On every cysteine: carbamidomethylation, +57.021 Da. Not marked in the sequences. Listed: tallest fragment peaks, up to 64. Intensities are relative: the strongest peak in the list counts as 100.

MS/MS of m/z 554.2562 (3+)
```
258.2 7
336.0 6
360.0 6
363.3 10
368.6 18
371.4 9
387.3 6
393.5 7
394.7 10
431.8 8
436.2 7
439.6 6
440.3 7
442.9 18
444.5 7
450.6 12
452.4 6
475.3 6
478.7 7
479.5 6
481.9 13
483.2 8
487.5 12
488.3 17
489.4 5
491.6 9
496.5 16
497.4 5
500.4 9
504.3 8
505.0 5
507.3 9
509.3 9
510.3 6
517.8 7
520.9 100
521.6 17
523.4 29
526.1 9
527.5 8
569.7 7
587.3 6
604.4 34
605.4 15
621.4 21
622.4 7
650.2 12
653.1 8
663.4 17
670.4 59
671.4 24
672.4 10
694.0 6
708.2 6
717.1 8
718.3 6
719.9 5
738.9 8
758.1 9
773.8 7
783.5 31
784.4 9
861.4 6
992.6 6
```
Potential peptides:
* GKSYANPCIFCSEK (confidence 90%)
Precursor mass error: +5.0 ppm
Cleavages seen: 9 of 13
Specificity: one end was not made by the enzyme
Residues whose order the peaks leave open: G1-Y4, S12-E13
Peak assignments: b7++ (360.0); y3 (363.3); b4 (436.2); b9-H2O++ (487.5); b9++ (496.5); b5 (507.3); y8++ (520.9); y4 (523.4); b6-NH3 or y10-H2O++ (604.4); b6 (621.4); b6 M+1 (622.4); b11++ (650.2); y5 (670.4); y5 M+1 (671.4); b13++ (758.1); y6 (783.5); y6 M+1 (784.4)

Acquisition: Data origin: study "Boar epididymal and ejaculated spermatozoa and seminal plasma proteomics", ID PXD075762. organism=Sus scrofa domesticus. Recorded for this sample: strain: Pietrain; material: ejaculated spermatozoa; health: mature fertile; fraction: gel band 19; extract: SDS extraction, SDS-PAGE in-gel tryptic digest. The protease here was trypsin. MS2 spectra: CID, acquired on LTQ Orbitrap Velos. Fragment m/z values are accurate only to about 0.5.